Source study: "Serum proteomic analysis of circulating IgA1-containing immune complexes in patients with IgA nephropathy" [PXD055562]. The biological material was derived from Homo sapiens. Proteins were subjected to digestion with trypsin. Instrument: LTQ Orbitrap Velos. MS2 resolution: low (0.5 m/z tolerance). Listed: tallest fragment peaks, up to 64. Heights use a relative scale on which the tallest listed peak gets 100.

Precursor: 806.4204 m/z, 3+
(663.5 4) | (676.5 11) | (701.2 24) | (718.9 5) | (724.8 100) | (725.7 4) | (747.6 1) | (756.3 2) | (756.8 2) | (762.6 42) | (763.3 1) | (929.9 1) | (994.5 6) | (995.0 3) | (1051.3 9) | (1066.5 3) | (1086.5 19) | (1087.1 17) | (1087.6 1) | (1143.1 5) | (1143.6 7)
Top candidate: SGNTFRPEVHLLPPPSEELALN
ID confidence: good
Competing matches: none
PTMs: none
Molecular formula: C108H169N29O34
Intensity explained: 82%
Measured neutral mass: 2416.239 Da
Cleavage: one end was not made by the enzyme
Annotation:
mz,ion
676.5,b(12)++
701.2,b(19)+++
724.8,b(13)++ or b(20)+++
762.6,b(21)+++
994.5,b(18)++
1051.3,b(19)++
1066.5,y(10)
1086.5,b(20)++
1143.1,b(21)++